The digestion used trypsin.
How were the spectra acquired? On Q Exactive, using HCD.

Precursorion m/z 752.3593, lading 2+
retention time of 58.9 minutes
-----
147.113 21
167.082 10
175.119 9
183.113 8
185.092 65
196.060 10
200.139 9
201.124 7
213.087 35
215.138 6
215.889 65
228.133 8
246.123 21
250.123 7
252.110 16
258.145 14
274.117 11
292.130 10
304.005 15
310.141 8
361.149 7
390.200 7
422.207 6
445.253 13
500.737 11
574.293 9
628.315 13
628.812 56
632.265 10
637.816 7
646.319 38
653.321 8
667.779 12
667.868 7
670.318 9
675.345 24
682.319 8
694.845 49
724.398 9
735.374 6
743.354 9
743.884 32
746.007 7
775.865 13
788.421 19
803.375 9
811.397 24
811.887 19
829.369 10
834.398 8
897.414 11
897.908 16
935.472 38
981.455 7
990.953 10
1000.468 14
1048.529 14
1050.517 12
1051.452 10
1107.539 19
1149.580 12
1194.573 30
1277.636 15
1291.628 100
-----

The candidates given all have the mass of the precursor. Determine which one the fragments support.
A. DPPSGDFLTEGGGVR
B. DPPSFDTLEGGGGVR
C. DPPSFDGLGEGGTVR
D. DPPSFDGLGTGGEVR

Option A. Matched b and y ions per candidate: 14 for A, 9 for B, 11 for C and 11 for D.

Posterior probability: 99%
Peak labels: 175.12: y1; 445.25: y5; 574.29: y6; 675.35: y7; 788.42: y8; 1050.52: y10; 1107.54: y11; 1194.57: y12; 1291.63: y13; 646.32: y13(2+); 694.85: y14(2+); 213.09: b2; 310.14: b3; 829.37: b8; 292.13: b3-H2O; 185.09: a2; 743.35: prec-H2O(2+); 215.14: int LT